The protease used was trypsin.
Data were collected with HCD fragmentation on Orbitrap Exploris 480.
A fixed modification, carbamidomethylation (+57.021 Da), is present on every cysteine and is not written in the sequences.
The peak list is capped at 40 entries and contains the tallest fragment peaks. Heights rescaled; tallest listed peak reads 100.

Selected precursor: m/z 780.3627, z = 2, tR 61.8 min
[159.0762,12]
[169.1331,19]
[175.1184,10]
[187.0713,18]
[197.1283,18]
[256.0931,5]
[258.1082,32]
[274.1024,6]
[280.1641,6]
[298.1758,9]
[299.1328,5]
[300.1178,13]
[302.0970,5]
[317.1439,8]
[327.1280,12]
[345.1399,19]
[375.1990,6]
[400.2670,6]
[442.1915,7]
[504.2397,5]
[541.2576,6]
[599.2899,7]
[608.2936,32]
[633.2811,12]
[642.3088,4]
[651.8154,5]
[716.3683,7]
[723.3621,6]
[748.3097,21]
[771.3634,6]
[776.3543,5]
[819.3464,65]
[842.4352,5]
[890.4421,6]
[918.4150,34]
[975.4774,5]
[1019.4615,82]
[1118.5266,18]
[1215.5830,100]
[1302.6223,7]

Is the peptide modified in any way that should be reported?
None to report.

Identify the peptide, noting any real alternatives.
* ADASPVTVADEEAER (0.99)

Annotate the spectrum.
{"y(11)": 1215.5830, "y(9)": 1019.4615, "y(7)": 819.3464, "y(8)": 918.4150, "y(11) 2+": 608.2936, "b(3)": 258.1082, "y(6)": 748.3097, "b(4)": 345.1399, "int. PV-CO": 169.1331, "int. PV": 197.1283, "b(2)": 187.0713, "y(10)": 1118.5266, "y(5)": 633.2811, "b(4)-H2O": 327.1280, "a(2)": 159.0762, "y(1)": 175.1184, "int. PVT": 298.1758, "a(4)": 317.1439, "y(12)": 1302.6223, "y(11)-H2O 2+": 599.2899, "b(5)": 442.1915, "b(6)": 541.2576, "precursor-H2O 2+": 771.3634, "int. DAS": 274.1024, "y(3)": 375.1990, "int. PVT-H2O": 280.1641, "b(8)-H2O": 723.3621, "y(4)": 504.2397, "y(12) 2+": 651.8154, "int. DAS-H2O": 256.0931, "b(7)": 642.3088}

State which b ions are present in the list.
b2, b3, b4, b5, b6 and b7.